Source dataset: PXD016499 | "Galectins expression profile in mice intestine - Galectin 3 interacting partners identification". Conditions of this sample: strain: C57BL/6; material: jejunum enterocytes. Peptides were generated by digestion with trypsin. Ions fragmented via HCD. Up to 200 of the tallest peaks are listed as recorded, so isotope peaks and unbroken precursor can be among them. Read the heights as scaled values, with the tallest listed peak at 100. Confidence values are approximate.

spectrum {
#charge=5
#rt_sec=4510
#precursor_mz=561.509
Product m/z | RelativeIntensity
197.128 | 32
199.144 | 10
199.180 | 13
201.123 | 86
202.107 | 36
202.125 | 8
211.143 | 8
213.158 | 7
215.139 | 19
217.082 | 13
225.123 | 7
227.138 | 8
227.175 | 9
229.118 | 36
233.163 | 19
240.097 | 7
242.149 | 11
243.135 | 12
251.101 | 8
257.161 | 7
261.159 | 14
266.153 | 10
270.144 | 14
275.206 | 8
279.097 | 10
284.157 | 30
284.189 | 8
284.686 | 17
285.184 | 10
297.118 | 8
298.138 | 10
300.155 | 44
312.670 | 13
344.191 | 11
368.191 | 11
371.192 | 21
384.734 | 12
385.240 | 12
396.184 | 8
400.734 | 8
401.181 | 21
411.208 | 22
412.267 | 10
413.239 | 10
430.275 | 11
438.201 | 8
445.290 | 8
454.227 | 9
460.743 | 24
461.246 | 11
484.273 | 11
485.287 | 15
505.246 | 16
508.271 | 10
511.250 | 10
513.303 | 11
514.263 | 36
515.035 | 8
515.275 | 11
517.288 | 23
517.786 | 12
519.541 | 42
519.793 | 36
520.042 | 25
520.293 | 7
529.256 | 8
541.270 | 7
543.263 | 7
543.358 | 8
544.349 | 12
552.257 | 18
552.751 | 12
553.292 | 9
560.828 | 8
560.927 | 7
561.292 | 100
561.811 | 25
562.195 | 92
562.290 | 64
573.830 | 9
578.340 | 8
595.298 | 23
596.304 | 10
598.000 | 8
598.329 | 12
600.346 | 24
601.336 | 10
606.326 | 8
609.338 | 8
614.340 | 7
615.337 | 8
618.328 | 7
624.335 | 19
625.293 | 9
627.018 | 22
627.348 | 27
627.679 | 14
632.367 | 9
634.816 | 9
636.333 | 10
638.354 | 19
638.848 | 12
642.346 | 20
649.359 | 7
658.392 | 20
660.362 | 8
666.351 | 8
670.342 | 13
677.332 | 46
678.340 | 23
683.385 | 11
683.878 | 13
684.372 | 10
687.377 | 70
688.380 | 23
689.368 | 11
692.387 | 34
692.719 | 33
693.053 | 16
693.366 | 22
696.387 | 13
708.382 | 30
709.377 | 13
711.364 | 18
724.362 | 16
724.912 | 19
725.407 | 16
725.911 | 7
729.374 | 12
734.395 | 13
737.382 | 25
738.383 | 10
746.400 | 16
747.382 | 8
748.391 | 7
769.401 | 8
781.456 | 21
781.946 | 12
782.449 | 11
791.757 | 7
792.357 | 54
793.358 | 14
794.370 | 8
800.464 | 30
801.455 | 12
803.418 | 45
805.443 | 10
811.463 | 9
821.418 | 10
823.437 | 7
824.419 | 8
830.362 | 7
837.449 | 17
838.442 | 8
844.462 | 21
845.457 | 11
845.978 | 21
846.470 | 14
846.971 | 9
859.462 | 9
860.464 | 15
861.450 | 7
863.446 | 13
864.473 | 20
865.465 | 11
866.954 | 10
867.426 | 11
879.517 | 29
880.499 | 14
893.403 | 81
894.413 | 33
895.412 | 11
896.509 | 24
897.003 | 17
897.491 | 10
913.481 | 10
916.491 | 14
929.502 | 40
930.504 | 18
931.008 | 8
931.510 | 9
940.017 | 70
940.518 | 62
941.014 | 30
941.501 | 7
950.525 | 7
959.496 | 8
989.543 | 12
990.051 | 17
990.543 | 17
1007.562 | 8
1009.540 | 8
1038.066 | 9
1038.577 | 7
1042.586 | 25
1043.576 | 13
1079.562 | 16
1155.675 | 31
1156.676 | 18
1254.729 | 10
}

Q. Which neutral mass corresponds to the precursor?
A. 2802.509 Da = 5 × (m/z − 1.00728).

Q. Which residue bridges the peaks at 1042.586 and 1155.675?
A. The residue matching the gap of 113.089 is leucine or isoleucine (L/I), residue mass 113.084.

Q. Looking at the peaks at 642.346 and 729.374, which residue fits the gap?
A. For a gap of 87.028, the match is serine (S), with residue mass 87.032.

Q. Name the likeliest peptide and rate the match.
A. IGEIATGSPVSTELGHVLIEISSTHKK (99%)

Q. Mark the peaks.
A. 257.161 = y4²⁺; 275.206 = y2; 300.155 = b3; 344.191 = y6²⁺; 371.192 = GEIA internal; 400.734 = y7²⁺; 412.267 = y3; 413.239 = b4; 484.273 = b5; 578.340 = y10²⁺; 598.000 = y16³⁺; 600.346 = y5; 624.335 = b7-H2O; 627.018 = y17³⁺; 627.348 = y17³⁺ M+1; 627.679 = y17³⁺ M+2; 642.346 = b7; 670.342 = y6-NH3; 687.377 = y6; 688.380 = y6 M+1; 692.387 = y19³⁺; 692.719 = y19³⁺ M+1; 693.053 = y19³⁺ M+2; 711.364 = b8-H2O; 724.912 = y13²⁺; 729.374 = b8; 781.456 = y14²⁺; 800.464 = y7; 845.978 = y15²⁺; 896.509 = y16²⁺; 897.003 = y16²⁺ M+1; 897.491 = y26³⁺; 929.502 = y8; 930.504 = y8 M+1; 931.510 = y8 M+2; 940.017 = y17²⁺; 940.518 = y17²⁺ M+1; 941.014 = y17²⁺ M+2; 989.543 = y18²⁺; 990.051 = y18²⁺ M+1; 1038.066 = y19²⁺; 1042.586 = y9; 1155.675 = y10; 1156.676 = y10 M+1; 1254.729 = y11
Likely interfering peptide: YDWDLLAAR/2 at m/z 561.78, with 279.097 = b2; 430.275 = y4; 543.358 = y5; 658.392 = y6; 844.462 = y7; 959.496 = y8